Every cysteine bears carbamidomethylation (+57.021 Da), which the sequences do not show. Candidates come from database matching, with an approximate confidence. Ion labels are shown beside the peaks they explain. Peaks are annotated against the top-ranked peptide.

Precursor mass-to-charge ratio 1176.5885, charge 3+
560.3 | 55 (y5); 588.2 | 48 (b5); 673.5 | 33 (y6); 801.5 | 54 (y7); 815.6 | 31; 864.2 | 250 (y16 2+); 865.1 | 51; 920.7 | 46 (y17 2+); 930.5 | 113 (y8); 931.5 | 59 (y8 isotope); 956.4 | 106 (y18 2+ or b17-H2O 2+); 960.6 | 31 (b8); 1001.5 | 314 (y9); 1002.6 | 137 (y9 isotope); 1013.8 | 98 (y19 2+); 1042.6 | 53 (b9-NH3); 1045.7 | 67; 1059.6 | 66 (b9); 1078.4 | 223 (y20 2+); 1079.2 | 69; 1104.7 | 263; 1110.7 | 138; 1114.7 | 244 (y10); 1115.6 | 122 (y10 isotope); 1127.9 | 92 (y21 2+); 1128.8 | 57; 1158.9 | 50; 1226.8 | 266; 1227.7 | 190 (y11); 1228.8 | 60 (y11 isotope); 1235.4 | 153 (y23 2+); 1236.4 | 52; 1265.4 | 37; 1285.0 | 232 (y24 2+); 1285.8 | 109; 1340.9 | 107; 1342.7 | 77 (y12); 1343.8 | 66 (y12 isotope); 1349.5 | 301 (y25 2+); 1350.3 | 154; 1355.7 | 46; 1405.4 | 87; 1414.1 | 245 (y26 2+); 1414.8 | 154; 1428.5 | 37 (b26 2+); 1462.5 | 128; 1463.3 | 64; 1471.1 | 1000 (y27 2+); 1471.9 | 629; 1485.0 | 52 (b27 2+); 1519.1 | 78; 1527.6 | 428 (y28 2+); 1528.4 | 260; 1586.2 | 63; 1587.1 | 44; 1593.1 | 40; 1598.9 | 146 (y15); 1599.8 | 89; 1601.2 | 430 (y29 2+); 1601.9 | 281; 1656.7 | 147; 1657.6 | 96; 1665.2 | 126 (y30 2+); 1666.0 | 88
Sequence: AQQFINEEVQSVEDAIKGAQDIIAEQISDNPK
How sure: confident, 99%
Modified residues: none; Share of listed intensity explained: 60%; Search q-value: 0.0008; Species: Staphylococcus aureus; Measured neutral mass: 3526.744 Da; Stretches of unproven order: A1-Q2, Q10-S11, D14-A15, G18-Q20, S28-K32

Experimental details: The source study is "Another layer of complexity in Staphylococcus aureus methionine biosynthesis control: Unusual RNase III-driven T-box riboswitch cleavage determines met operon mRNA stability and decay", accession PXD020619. The biological source of the sample is Staphylococcus aureus subsp. aureus str. Newman. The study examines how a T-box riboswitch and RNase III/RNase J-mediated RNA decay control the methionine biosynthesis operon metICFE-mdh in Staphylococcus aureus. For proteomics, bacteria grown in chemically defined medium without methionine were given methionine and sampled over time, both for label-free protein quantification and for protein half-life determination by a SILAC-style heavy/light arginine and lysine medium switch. Sample conditions: strain: Newman; material: cells; medium: chemically defined medium without methionine; treatment: methionine addition after methionine deprivation; dose: 10 mM methionine. The peptides come from proteins digested with trypsin. Fragment m/z values are accurate only to about 0.5.